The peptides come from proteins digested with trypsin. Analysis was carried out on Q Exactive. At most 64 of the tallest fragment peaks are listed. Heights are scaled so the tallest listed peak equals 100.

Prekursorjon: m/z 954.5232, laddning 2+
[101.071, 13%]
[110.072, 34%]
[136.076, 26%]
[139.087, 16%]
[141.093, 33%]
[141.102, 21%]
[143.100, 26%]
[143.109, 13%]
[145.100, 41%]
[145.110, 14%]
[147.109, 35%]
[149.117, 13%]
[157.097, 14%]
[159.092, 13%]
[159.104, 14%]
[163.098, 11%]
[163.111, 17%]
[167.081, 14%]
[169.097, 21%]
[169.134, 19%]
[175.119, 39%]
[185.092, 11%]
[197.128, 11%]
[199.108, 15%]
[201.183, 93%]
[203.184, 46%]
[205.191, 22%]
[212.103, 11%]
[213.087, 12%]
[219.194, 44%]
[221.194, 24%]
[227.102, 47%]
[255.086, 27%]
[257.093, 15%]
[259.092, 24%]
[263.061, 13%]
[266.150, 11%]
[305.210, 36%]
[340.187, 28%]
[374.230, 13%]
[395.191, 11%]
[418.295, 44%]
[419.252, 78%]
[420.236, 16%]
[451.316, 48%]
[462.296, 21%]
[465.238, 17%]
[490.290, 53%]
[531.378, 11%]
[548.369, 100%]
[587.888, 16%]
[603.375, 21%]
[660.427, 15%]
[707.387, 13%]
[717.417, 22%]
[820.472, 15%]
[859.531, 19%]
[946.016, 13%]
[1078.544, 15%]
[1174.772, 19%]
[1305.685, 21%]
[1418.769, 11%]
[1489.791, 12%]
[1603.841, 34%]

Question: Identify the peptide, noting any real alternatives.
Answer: [+304.2054]-NAINIEELFQGISR
Match confidence: 0.99

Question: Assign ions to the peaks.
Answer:
| m/z | ion |
|---|---|
| 101.07 | immonium Q |
| 175.12 | y1+ |
| 305.21 | cleaved tag |
| 419.25 | b1+ |
| 462.30 | a2+ |
| 490.29 | b2+ |
| 603.38 | b3+ |
| 707.39 | y6+ |
| 717.42 | b4+ |
| 820.47 | y7+ |
| 946.02 | prec-NH3++ |
| 1078.54 | y9+ |
| 1305.69 | y11+ |
| 1418.77 | y12+ |
| 1489.79 | y13+ |

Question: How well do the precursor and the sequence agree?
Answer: The theoretical m/z is 954.5282, which gives an error of -5.3 ppm.

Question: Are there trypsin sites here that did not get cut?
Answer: No.

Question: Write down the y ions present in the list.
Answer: y1, y6, y7, y9, y11, y12 and y13.

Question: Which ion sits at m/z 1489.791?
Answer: m/z 1489.791 is due to y13+, that is, the last 13 residues (AINIEELFQGISR), charge 1+.